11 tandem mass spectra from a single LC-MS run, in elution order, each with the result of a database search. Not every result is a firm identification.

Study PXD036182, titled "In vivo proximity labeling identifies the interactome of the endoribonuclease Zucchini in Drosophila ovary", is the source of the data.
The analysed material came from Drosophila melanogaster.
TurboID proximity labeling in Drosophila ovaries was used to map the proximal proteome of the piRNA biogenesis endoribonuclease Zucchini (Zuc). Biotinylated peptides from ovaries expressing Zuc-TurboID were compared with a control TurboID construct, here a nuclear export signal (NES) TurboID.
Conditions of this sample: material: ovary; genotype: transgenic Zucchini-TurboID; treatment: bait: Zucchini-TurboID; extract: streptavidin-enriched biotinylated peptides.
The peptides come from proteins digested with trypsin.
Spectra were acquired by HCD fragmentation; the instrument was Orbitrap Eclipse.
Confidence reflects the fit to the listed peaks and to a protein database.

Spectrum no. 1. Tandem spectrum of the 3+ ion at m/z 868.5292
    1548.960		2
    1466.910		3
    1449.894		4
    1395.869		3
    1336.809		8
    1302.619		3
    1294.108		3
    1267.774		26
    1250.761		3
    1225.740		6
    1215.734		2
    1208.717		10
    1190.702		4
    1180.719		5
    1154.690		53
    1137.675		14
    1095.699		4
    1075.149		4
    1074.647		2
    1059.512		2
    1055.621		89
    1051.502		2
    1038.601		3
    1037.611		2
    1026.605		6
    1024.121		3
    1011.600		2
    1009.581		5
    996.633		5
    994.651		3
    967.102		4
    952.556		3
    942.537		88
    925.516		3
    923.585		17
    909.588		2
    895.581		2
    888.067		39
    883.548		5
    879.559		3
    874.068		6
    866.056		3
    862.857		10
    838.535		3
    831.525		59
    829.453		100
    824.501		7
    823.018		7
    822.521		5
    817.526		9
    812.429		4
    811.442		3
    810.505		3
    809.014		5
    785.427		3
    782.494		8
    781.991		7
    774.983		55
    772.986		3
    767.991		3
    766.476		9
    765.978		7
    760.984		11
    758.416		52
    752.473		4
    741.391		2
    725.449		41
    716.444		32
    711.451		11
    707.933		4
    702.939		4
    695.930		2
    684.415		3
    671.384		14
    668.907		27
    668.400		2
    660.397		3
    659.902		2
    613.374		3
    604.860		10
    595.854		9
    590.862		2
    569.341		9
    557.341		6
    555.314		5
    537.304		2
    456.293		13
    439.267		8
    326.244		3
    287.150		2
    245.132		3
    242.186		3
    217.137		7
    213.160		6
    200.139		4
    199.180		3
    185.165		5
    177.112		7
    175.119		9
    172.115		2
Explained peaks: no assignments
Proposed peptide: no peptide assigned

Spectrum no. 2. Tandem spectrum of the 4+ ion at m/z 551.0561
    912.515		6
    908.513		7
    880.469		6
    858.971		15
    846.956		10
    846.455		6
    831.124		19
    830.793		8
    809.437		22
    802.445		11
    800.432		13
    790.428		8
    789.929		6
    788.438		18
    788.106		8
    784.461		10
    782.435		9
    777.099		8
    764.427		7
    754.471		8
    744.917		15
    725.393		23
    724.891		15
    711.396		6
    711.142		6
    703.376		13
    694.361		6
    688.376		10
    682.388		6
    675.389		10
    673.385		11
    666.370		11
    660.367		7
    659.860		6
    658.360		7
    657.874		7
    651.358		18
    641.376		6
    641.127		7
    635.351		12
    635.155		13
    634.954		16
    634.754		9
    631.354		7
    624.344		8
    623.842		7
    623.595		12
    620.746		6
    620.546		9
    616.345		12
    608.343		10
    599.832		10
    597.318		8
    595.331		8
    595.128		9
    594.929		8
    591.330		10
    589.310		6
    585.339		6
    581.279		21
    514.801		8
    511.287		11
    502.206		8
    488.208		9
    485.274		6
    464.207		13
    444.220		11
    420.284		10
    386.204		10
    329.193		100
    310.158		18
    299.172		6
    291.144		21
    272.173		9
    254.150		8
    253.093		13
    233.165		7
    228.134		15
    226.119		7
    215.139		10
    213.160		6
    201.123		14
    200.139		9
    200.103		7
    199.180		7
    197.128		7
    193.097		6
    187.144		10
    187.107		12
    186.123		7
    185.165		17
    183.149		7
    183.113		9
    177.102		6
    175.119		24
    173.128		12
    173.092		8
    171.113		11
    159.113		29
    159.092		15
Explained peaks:
a2 159.113
y11^2 809.437
y10^2 744.917
Imm-W 159.092
y12^2 858.971
y11-H2O^2 800.432
b2 187.107
y8^2 511.287
y9^2 688.376
b4 386.204
y13^2 908.513
b5 485.274
Proposed peptide: SVQAVVELK[+226.0776]NRPALWHK [40%]

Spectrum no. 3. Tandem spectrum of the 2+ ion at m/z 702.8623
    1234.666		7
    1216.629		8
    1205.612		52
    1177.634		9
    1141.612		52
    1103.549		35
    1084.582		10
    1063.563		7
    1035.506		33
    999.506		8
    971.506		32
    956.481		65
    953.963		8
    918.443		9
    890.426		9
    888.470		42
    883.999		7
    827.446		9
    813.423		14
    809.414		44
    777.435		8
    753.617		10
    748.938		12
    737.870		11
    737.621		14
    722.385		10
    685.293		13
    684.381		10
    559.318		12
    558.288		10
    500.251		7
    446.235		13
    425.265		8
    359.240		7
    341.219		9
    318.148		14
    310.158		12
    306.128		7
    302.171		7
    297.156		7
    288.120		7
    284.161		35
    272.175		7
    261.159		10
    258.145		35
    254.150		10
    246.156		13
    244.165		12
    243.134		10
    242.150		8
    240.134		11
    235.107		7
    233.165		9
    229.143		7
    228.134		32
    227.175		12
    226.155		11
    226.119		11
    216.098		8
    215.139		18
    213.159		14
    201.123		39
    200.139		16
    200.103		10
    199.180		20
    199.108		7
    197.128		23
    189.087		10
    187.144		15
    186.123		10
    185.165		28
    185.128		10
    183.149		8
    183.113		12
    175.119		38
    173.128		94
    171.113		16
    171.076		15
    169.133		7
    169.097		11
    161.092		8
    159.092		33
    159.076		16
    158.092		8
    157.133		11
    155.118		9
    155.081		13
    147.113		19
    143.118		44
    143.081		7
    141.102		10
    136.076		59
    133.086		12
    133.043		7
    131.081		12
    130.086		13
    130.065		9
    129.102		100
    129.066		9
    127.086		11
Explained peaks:
y8 956.481
Imm-Y 136.076
y7 809.414
y1 175.119
b3-H2O 284.161
y9 1103.549
b2-H2O 171.076
y4 446.235
y5 559.318
b2 189.087
y6 722.385
y10 1216.629
a2 161.092
y1-NH3 158.092
y2 272.175
b3 302.171
Proposed peptide: STLFFSYLSSPR [99%]
Mods: none
Calculated monoisotopic mass: 1403.7085 Da
Order taken from the database: S1-T2

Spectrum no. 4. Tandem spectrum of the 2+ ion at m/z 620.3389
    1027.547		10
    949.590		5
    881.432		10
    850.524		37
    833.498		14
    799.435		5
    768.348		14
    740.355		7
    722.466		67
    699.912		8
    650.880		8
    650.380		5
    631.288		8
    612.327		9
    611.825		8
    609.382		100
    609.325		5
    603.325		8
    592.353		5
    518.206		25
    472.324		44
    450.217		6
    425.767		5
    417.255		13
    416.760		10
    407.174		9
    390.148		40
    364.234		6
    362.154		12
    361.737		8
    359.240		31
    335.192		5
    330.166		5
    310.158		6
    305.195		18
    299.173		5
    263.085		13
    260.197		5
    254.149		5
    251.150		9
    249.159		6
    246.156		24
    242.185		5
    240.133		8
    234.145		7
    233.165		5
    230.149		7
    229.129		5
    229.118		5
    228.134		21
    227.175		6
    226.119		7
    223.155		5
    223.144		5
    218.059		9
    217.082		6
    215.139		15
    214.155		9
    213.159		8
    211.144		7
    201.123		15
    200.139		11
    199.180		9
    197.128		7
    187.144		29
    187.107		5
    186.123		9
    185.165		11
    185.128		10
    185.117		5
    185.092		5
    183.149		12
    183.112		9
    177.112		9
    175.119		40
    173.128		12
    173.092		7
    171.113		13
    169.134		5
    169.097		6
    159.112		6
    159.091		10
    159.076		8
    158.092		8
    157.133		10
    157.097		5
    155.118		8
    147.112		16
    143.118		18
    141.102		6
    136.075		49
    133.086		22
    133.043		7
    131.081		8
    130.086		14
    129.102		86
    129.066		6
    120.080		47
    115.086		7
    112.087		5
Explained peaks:
y5 609.382
y6 722.466
Imm-F 120.080
y4 472.324
y1 175.119
b3 390.148
y7 850.524
y3 359.240
b4 518.206
y2 246.156
int VQ 228.134
y5^2 305.195
y7-NH3 833.498
b6 768.348
y7-NH3^2 417.255
a2 263.085
a3 362.154
int VQ-CO 200.139
int IA 185.128
int IA-CO 157.133
b7 881.432
int LH 251.150
precursor-NH3^2 isotope 612.327
int LI-CO 199.180
y1-NH3 158.092
precursor-NH3^2 611.825
y6^2 361.737
b5 631.288
a6 740.355
int LI 227.175
int LHL 364.234
int LH-CO 223.155
y5-NH3 592.353
y7^2 425.767
y8 949.590
y2-NH3 229.129
Imm-R-NH3 112.087
Proposed peptide: C[+39.9949]FVQLHLIAR [75%]

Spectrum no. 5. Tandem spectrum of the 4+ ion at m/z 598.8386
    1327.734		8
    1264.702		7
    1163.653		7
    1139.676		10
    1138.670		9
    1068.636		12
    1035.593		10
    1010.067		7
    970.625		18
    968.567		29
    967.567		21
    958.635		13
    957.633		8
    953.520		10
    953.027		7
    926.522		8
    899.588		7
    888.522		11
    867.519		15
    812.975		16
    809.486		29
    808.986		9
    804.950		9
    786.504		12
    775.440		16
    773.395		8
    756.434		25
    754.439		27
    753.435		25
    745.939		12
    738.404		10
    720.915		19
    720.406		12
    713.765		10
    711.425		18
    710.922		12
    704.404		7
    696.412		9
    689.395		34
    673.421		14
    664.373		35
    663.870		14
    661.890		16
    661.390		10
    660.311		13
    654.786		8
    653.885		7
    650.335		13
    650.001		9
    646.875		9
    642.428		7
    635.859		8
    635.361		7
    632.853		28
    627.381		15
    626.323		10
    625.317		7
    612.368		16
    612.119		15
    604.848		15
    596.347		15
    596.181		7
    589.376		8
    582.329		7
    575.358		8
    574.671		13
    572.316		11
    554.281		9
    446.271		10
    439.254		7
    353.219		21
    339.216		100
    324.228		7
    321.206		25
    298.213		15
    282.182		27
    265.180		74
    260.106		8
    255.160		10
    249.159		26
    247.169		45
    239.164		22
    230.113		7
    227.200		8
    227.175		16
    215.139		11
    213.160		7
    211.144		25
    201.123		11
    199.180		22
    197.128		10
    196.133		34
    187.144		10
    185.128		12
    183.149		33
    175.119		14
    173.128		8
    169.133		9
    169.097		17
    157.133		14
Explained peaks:
y12^2 689.395
y11^2 632.853
a2 249.159
y7 775.440
y13^2 745.939
y8 888.522
y9 1035.593
y5 575.358
y6 704.404
y17^2 953.027
y10^2 582.329
y11 1264.702
y10 1163.653
Proposed peptide: LYPLLDDAIITQFLAEGKRSK at M+1 [90%]
Mods: none
Calculated monoisotopic mass: 2390.3209 Da
Order taken from the database: L1-L4, L5-A8, G17-K21

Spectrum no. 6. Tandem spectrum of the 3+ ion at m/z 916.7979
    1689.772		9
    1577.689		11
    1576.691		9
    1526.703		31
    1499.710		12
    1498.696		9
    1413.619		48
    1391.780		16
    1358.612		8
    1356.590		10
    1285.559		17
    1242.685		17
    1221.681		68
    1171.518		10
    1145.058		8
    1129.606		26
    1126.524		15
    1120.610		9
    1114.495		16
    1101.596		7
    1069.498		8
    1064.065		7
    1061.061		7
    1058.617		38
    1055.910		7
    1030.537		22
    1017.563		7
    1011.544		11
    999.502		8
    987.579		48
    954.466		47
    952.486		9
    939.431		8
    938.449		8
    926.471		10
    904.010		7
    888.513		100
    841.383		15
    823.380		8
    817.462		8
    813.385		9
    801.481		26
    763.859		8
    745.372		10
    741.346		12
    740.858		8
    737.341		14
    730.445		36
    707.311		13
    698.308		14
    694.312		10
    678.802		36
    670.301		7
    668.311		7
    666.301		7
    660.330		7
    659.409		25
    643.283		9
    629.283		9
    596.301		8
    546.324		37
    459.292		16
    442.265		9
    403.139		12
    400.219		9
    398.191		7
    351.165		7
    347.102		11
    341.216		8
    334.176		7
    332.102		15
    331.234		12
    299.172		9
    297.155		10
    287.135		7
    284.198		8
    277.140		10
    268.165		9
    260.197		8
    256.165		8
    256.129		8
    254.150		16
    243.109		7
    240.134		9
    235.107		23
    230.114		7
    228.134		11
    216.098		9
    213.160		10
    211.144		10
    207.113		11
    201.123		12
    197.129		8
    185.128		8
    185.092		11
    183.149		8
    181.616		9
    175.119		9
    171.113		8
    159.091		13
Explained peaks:
y9 888.513
y12 1221.681
b13 1413.619
y10 987.579
b8 954.466
y11 1058.617
y5 546.324
b12^2 678.802
y7 730.445
b14 1526.703
y8 801.481
y6 659.409
int SF 235.107
b11 1285.559
b9 1114.495
y4 459.292
y14 1391.780
b7 841.383
int C[+57.0215]GN 332.102
b13-H2O^2 698.308
b13^2 707.311
int IS 201.123
y3 331.234
int C[+57.0215]GNA 403.139
int SF-CO 207.113
a8 926.471
b10 1171.518
b6 694.312
b12 1356.590
y4-NH3 442.265
b15 1689.772
int AISQ 400.219
b11^2 643.283
int SQ 216.098
a7 813.385
int GI 171.113
int AAI 256.165
int AI 185.128
y2 260.197
b14^2 763.859
b22^2 1145.058
int SAA 230.114
int SQA 287.135
int GNA 243.109
int GIY 334.176
Proposed peptide: SAERYSFLC[+57.0215]GNAGIYAVSAAISQALK at M+1 [99%]
Mods: carbamidomethylation on C9
Calculated monoisotopic mass: 2746.3749 Da
Order taken from the database: S1-S6, L25-K26

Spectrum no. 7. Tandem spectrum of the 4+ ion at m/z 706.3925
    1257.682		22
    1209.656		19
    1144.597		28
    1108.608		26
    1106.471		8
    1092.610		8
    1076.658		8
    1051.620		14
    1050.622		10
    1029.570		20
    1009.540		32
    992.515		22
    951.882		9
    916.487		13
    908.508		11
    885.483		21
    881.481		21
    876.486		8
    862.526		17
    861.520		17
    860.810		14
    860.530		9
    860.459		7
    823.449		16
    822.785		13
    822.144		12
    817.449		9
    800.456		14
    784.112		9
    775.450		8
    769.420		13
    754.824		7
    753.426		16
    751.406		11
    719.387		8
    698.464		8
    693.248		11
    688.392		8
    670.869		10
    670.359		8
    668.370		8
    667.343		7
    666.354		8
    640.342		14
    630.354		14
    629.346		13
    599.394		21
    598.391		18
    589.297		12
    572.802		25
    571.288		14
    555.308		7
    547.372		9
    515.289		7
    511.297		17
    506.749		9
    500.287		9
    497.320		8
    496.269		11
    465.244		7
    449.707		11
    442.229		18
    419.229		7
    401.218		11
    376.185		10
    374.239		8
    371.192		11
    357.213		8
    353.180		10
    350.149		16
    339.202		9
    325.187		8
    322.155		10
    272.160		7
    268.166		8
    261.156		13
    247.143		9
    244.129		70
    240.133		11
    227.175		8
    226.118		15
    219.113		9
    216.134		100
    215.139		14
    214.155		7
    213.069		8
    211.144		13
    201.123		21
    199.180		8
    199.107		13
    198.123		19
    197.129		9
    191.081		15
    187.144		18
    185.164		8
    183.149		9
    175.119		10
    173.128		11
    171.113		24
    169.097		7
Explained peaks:
a2 216.134
b2 244.129
y8 1009.540
y9 1108.608
y8-NH3 992.515
y7 881.481
y10 1209.656
y4 511.297
y6 753.426
b2-H2O 226.118
y5 640.342
y2 261.156
y21^3 822.785
int QIE 371.192
y8-H2O^2 496.269
int FLD 376.185
int QIE-H2O 353.180
b3-H2O 339.202
y12^2 719.387
b3 357.213
int PVRSDL 668.370
y3 374.239
Proposed peptide: [+57.0215]-SVIPVRSDLTFLDLTVQQIEHLNK [70%]

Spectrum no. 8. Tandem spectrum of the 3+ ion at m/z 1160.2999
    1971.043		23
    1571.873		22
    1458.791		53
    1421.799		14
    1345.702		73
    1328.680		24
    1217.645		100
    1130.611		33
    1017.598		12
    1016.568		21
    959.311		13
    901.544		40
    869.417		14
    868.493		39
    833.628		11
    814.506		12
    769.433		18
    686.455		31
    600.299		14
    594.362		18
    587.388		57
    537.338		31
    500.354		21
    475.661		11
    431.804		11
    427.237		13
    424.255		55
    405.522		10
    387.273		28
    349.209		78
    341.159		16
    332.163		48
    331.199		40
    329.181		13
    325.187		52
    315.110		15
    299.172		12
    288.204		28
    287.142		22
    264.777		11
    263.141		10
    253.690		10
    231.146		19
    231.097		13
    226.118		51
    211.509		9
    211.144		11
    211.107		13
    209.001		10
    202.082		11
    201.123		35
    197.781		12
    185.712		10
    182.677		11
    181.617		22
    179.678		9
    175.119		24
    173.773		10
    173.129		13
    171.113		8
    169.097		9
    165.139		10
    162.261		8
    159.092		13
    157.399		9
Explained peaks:
y11 1217.645
y12 1345.702
y5 587.388
int PQVV 424.255
y13 1458.791
int PQV 325.187
int PQ 226.118
b3 332.163
y8 901.544
b8 868.493
b2 201.123
y10 1130.611
int PQVVI 537.338
y6 686.455
y2 288.204
y3 387.273
y1 175.119
y12-NH3 1328.680
y19 1971.043
y14 1571.873
y9 1016.568
y4 500.354
int PQVVIG 594.362
b7 769.433
int GPW 341.159
b4-H2O 427.237
a2 173.129
Imm-W 159.092
int LQS 329.181
y7 814.506
int SN 202.082
int LP 211.144
int IG 171.113
Proposed peptide: SLMLPQVVIGPWVSPSGSALLQSNDSQVSLVIR at M+1 [99%]
Mods: none
Calculated monoisotopic mass: 3476.8701 Da
Order taken from the database: S1-L2, L4-V7, I9-S14, P15-A19

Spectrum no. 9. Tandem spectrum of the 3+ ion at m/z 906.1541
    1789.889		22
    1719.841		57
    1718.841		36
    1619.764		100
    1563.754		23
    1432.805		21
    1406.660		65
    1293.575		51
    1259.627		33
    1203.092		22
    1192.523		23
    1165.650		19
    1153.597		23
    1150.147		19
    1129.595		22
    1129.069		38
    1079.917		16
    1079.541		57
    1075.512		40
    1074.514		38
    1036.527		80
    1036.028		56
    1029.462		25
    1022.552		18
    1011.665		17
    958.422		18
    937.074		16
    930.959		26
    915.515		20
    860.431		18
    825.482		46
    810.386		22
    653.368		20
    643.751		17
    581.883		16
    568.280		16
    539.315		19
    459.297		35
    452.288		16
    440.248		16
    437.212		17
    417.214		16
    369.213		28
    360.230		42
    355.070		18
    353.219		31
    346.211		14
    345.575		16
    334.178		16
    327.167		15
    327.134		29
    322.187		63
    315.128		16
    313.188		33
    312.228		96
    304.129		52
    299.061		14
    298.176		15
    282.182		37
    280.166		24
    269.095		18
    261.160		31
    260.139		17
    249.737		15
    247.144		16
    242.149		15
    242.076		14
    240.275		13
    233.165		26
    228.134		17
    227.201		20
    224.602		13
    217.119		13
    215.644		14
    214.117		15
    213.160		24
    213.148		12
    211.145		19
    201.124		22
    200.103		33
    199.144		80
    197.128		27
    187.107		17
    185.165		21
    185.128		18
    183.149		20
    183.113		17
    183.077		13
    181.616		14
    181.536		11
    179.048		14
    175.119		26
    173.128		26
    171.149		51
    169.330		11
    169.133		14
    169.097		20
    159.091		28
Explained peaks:
y14 1619.764
b3 312.228
b2 199.144
y19^2 isotope 1036.527
y11 1406.660
y2 322.187
y15 isotope 1719.841
y20^2 1079.541
y19^2 1036.028
a2 171.149
y10 1293.575
int VLF 360.230
y21^2 1129.069
int PLA 282.182
y15 1718.841
b4 459.297
int VGGV 313.188
int PLAA 353.219
int SPLA 369.213
y1 175.119
y17^2 930.959
y8 1029.462
int SPL-H2O 280.166
y9 1192.523
y16 1789.889
y14^2 810.386
y7 958.422
y3 437.212
int AVG 228.134
int PLAAV 452.288
int FVS 334.178
int VGG 214.117
int SPL 298.176
int AAV 242.149
Proposed peptide: VVLFVSPLAAVGGVITYAKYDDDFR at M+1 [99%]
Mods: none
Calculated monoisotopic mass: 2714.4320 Da
Order taken from the database: P7-L8, G12-V14, K19-D22

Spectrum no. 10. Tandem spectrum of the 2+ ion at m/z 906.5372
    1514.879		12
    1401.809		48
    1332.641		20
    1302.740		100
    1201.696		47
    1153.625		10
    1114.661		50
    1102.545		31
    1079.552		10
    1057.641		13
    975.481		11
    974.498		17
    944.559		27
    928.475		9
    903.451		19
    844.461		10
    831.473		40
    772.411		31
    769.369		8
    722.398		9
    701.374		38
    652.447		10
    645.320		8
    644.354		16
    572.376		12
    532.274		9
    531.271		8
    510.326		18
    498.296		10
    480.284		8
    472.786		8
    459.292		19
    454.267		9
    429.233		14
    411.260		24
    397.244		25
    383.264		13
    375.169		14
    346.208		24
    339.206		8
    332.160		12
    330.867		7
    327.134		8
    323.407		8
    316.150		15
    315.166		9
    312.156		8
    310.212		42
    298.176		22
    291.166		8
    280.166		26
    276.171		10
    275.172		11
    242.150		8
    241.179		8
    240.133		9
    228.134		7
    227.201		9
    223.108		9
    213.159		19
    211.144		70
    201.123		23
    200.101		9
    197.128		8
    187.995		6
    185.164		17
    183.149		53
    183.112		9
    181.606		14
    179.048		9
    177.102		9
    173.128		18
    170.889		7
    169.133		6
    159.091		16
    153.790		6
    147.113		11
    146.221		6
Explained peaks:
y13 1302.740
int PI 211.144
int PI-CO 183.149
y11 1114.661
y14 1401.809
y12 1201.696
int PIV 310.212
y8 831.473
y9 944.559
b3-H2O 280.166
int SPIV 397.244
b4 411.260
y4 346.208
b2 201.123
b3 298.176
y5 459.292
int IV 213.159
a2 173.128
b5 510.326
int IV-CO 185.164
y10 1057.641
a4 383.264
y6 572.376
y3 275.172
y1 147.113
b2-H2O 183.112
int AGA 200.101
y9^2 472.786
int QL 242.150
Proposed peptide: ISPIVTSGLIMQLLAGAK [99%]
Mods: none
Calculated monoisotopic mass: 1811.0590 Da
Order taken from the database: I1-S2, M11-Q12, G16-A17

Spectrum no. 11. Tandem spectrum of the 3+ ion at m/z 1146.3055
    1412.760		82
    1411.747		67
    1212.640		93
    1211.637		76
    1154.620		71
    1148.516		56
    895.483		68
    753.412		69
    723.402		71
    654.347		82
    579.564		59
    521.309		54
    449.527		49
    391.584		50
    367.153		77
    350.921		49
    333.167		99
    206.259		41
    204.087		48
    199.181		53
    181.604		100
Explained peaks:
y11 isotope 1212.640
y12-NH3^2 654.347
y13 isotope 1412.760
y11 1211.637
y6 723.402
y10 1154.620
b8 895.483
y13 1411.747
y4 521.309
a2 199.181
Proposed peptide: LLQPSQDLLVLQKYDVAVSIGGNFLTTFLNK at M+2 [60%]